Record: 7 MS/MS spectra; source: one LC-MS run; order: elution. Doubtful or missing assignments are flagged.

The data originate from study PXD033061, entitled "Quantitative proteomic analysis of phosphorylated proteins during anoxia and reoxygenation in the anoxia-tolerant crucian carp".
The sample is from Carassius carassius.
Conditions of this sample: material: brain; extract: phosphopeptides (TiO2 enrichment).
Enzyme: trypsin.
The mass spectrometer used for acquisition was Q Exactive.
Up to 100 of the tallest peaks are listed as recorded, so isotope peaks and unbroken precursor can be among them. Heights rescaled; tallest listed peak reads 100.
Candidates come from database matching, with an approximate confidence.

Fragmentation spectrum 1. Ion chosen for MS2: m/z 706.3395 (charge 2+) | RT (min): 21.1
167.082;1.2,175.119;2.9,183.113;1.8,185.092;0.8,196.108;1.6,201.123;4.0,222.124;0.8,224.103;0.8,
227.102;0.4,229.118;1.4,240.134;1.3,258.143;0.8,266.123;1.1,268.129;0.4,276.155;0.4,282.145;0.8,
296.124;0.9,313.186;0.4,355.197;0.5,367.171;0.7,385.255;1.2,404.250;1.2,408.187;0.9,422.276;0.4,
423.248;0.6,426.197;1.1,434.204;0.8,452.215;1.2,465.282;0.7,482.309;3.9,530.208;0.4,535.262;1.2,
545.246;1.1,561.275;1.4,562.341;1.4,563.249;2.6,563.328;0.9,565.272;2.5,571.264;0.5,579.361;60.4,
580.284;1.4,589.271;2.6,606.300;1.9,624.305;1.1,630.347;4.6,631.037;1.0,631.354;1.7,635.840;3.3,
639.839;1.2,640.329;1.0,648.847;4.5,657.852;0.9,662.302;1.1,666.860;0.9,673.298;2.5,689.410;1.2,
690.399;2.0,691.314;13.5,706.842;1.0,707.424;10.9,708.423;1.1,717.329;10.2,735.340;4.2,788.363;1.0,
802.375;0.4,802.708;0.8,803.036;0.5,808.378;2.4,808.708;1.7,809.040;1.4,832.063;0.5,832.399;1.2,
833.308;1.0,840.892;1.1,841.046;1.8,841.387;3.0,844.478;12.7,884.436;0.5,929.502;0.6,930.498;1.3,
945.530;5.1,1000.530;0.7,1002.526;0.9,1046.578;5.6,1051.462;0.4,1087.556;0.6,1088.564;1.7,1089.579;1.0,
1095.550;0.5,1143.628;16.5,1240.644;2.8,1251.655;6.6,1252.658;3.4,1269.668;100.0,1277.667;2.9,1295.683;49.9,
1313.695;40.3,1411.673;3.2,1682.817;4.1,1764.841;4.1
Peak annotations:
175.12: y1 +R
385.26: y3 +PI
482.31: y4 +P
579.36: y5 +P
844.48: y7 +HQ
945.53: y8 +T
1046.58: y9 +T
1143.63: y10 +P
465.28: y4-NH3
562.34: y5-NH3
690.40: y6-NH3
268.13: b3-H3PO4
735.34: b7-H3PO4
832.40: b8-H3PO4
1411.67: p
367.17: THQ internal
565.27: PTTHQ internal
Peptide: TS[Phospho]PTTHQPPPIR (0.60) or T[Phospho]SPTTHQPPPIR (0.40)
Too few site-determining ions to place the modification firmly.

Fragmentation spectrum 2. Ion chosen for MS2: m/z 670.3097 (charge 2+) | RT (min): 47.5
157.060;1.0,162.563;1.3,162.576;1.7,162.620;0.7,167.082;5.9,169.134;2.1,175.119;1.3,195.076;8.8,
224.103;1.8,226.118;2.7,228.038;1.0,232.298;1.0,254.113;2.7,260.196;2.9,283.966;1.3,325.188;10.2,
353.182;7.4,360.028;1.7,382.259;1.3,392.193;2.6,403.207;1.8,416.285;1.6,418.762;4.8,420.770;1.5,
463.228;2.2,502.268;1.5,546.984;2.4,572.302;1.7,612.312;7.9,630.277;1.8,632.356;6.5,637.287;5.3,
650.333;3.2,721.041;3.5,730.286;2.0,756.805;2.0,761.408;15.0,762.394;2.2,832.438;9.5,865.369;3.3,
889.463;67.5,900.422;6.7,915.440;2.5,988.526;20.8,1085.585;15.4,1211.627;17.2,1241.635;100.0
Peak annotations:
260.20: y2 +IK
416.29: y4 +GV
632.36: y6 +SE
761.41: y7 +E
832.44: y8 +A
889.46: y9 +G
988.53: y10 +V
1085.59: y11 +P
157.06: b2-H3PO4
254.11: b3-H3PO4
353.18: b4-H3PO4
325.19: PVGA internal
Peptide: SS[Phospho]PVGAESEGVIK (0.60) or S[Phospho]SPVGAESEGVIK (0.35)
Too few site-determining ions to place the modification firmly.

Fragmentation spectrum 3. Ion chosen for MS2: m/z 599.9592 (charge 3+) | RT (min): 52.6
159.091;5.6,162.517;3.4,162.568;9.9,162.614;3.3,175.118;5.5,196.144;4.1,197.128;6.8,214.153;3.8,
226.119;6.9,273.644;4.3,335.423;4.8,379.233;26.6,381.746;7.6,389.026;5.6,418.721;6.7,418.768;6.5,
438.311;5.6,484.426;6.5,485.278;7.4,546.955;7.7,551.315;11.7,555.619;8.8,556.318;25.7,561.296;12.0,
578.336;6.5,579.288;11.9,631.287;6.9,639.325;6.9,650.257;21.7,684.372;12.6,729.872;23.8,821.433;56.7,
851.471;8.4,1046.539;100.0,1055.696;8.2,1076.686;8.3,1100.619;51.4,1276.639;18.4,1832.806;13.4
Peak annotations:
175.12: y1 +R
485.28: y4 +NVP
556.32: y5 +A
684.37: y6 +Q
821.43: y7 +H
1046.54: y9 +PQ
1276.64: y11 +TE
579.29: y10-H2O^2
729.87: y13-H3PO4^2
214.15: a2
197.13: VP internal
226.12: PQ internal
Peptide: QLS[Phospho]LTEPQHQANVPR (0.90) or QLSLT[Phospho]EPQHQANVPR (0.05)
Too few site-determining ions to place the modification firmly.
Residues the ladder does not order: Q1-L4, T5-E6, P7-Q8, N12-P14

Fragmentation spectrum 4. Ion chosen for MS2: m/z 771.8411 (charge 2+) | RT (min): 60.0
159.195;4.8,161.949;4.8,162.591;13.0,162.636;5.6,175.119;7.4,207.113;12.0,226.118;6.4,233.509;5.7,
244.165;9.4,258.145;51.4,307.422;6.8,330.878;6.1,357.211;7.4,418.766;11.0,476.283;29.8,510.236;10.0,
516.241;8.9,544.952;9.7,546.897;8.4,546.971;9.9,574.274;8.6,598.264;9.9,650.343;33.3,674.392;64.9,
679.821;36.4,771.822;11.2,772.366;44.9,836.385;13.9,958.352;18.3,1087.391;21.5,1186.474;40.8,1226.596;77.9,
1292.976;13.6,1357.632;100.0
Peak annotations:
244.17: y2 +PK
958.35: y8
1087.39: y9 +E
1186.47: y10 +V
258.15: b3 +TGV
357.21: b4 +V
Peptide: TGVVVETEGDMT[Phospho]PK (0.65) or TGVVVET[Phospho]EGDMTPK (0.20)
Too few site-determining ions to place the modification firmly.

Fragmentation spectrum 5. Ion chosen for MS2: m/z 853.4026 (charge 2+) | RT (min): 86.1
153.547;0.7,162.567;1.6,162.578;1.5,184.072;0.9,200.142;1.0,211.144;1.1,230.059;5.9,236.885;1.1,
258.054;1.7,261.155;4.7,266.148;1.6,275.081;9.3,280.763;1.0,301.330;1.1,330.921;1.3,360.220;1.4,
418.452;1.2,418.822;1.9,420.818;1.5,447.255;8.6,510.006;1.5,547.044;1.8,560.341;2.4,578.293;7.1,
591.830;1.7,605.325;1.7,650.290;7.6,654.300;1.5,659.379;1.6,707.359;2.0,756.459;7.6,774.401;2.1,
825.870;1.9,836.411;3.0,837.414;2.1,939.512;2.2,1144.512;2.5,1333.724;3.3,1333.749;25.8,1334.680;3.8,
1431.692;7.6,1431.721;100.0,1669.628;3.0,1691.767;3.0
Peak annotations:
261.16: y2 +NK
360.22: y3 +V
447.26: y4 +S
560.34: y5 +L
756.46: y7 +PV
1334.68: y12
1431.72: y13 +P
275.08: b2 +C[Carbamidomethyl]N
1333.75: y13-H3PO4
707.36: y13-H2O^2
258.05: b2-NH3
Peptide: C[Carbamidomethyl]NPPSLNS[Phospho]PVLSVNK (0.95)
Residues the ladder does not order: C1-N2, P4-S8, P9-V10, N14-K15

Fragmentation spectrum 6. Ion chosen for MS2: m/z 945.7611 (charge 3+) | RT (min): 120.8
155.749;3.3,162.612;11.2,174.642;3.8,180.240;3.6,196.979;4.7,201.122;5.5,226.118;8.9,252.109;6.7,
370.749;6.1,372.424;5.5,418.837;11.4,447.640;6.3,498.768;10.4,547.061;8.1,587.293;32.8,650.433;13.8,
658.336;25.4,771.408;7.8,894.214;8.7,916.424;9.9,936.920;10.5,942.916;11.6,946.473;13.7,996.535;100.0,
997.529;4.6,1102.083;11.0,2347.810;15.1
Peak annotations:
587.29: y5
658.34: y6 +A
771.41: y7 +I
996.54: y9 +PQ
498.77: y9^2
252.11: b3 +GGH
916.42: b11-H3PO4
201.12: SL internal
226.12: PQ internal
997.53: y9 13C
Peptide: GGHPVS[Phospho]PGSSAPTS[Phospho]PYSLPQIAPMPSR (0.20) or GGHPVS[Phospho]PGSSAPTSPYS[Phospho]LPQIAPMPSR (0.05) or GGHPVSPGSS[Phospho]APTS[Phospho]PYSLPQIAPMPSR (0.05)
Too few site-determining ions to place the modification firmly.

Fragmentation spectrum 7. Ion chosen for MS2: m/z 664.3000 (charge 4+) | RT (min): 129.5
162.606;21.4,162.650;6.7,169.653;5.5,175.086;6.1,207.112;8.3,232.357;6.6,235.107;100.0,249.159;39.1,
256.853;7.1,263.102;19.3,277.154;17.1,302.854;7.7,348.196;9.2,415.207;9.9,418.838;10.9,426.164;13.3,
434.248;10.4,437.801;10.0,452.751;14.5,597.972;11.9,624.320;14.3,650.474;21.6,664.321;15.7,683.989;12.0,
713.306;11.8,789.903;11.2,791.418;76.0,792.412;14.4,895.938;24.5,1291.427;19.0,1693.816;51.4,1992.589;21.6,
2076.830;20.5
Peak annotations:
791.42: y7
452.75: y8^2 +L
624.32: y11^2 +LDD
1693.82: y15
895.94: y16^2 +P
263.10: b2 +DF
426.16: b3 +Y
235.11: a2
249.16: YL-CO internal
277.15: YL internal
Peptide: DFYLASS[Phospho]PPDSFLDDLPAHHTTK (0.70) or DFYLAS[Phospho]SPPDSFLDDLPAHHTTK (0.20)
Too few site-determining ions to place the modification firmly.